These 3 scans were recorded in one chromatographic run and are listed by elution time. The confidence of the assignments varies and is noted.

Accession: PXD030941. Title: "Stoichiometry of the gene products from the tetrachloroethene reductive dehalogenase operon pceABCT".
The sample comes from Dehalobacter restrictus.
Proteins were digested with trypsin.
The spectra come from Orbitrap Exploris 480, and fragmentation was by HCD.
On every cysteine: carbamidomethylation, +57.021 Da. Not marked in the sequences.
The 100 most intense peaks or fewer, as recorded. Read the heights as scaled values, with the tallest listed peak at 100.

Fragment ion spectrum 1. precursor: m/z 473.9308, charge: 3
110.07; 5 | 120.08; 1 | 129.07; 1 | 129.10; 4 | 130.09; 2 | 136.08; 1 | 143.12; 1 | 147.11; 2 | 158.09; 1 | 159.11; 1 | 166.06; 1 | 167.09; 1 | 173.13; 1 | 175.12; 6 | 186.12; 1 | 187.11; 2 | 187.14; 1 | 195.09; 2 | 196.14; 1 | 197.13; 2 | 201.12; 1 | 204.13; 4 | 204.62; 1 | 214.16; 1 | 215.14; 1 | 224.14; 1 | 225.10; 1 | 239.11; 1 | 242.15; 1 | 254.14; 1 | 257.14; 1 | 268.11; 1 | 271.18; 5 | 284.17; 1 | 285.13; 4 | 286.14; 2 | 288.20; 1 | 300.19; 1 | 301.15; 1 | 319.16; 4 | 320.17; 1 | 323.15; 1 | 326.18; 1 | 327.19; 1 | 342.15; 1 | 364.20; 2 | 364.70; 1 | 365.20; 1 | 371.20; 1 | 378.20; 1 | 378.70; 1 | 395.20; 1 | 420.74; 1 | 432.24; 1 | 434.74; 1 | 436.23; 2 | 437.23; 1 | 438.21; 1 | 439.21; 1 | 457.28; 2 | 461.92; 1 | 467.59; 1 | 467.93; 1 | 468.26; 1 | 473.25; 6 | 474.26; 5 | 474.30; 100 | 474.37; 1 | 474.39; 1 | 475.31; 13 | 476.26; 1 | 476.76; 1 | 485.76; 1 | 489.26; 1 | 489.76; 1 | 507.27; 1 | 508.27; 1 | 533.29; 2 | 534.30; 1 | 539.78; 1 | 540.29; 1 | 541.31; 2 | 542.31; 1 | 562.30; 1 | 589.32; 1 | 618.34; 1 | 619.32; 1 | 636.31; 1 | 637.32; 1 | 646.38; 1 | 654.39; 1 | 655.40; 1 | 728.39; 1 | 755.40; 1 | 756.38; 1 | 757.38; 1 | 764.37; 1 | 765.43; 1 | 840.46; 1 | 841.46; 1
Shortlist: {"HGQIAEQLGISHK via the M+2 peak": "90%"}
Theoretical neutral mass: 1416.7474 Da | Protein match: Ribonuclease J (rnj, A0A857DIE5) | Species: Dehalobacter restrictus
Fragment matches:
110.07,H immonium
129.10,y1-H2O
130.09,y1-NH3
147.11,y1
167.09,a2
195.09,b2
254.14,b5 2+
284.17,y2
323.15,b3
371.20,y3
395.20,int GISH
436.23,b4
437.23,b4 13C
473.25,precursor 3+
489.26,b5-H2O
507.27,b5
508.27,b5 13C
541.31,y5
542.31,y5 13C
636.31,b6
654.39,y6
655.40,y6 13C
764.37,b7
765.43,y7-NH3

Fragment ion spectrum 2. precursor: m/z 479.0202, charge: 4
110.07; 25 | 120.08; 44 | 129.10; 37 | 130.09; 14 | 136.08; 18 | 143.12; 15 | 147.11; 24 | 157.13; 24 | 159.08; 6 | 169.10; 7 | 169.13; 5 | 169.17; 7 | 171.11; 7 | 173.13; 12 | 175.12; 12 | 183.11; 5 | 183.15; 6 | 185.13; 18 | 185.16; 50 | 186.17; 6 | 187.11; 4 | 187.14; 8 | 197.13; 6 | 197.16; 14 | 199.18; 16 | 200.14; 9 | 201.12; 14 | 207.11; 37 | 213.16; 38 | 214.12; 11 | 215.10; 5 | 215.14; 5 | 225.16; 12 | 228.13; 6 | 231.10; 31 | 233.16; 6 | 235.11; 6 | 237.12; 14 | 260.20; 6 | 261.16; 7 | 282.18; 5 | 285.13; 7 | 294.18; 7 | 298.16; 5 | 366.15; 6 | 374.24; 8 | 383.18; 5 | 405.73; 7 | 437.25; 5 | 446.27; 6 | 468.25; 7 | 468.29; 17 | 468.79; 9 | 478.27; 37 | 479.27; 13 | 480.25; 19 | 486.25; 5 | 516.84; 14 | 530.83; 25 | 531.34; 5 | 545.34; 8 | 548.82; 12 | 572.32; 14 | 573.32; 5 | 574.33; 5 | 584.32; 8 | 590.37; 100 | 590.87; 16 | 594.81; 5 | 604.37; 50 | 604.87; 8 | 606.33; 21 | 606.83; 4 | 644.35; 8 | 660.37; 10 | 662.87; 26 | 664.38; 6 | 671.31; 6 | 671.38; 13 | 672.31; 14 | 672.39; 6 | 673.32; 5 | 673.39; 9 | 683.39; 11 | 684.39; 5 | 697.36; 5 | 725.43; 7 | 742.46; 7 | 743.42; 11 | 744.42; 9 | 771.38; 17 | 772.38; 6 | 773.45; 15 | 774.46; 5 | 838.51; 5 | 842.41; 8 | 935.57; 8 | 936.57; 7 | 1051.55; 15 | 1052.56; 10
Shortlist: {"VNLVTVVHPSGLN[Deamidated]GLHAGK": "60%"}
Fragment matches:
110.07,H immonium
129.10,y1-H2O
130.09,y1-NH3
147.11,y1
187.11,y2-NH3
214.12,b2
405.73,y8 2+
594.81,y12 2+
644.35,y13 2+
697.36,y7
1051.55,y11
1052.56,y11 13C

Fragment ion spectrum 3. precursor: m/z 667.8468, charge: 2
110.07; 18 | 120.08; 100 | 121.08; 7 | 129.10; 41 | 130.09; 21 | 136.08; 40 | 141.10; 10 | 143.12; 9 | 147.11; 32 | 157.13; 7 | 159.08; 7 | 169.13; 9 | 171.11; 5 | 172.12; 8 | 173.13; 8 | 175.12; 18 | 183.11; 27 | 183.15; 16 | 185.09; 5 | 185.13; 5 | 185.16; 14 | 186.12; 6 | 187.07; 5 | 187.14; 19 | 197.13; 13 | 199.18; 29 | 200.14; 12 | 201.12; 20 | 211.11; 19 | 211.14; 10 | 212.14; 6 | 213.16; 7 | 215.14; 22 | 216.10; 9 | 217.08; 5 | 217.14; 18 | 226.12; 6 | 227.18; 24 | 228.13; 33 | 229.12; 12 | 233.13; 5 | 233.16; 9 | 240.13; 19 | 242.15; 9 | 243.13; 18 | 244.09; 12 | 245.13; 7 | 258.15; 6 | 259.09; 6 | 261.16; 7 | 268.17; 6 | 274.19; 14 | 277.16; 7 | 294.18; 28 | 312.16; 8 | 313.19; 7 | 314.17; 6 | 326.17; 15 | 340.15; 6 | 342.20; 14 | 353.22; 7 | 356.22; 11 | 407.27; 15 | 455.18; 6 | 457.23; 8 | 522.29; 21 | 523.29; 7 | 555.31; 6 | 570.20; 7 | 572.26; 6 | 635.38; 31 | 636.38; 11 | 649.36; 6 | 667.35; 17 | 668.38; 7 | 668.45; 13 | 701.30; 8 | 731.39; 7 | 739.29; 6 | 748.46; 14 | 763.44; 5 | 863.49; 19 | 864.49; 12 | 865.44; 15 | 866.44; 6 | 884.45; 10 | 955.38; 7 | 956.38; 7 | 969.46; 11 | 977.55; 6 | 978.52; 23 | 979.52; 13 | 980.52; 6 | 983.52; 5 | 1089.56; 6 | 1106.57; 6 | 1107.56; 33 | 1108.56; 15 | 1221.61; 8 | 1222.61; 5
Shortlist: {"LNEN[Deamidated]DILDIFK": "99%"}
Theoretical neutral mass: 1333.6765 Da | Error: +1.9 ppm | Protein match: Orotate phosphoribosyltransferase (pyrE, A0A857DNG1) | Species: Dehalobacter restrictus
Fragment matches:
120.08,F immonium
121.08,F immonium 13C
129.10,y1-H2O
130.09,y1-NH3
147.11,y1
200.14,a2
211.11,b2-NH3
228.13,b2
277.16,y2-NH3
294.18,y2
340.15,b3-NH3
342.20,int DIL
407.27,y3
455.18,b4-NH3
457.23,int N[Deamidated]DIL
522.29,y4
523.29,y4 13C
570.20,b5-NH3
635.38,y5
636.38,y5 13C
748.46,y6
863.49,y7
864.49,y7 13C
978.52,y8
979.52,y8 13C
980.52,y8 13C2
1107.56,y9
1108.56,y9 13C
1221.61,y10
1222.61,y10 13C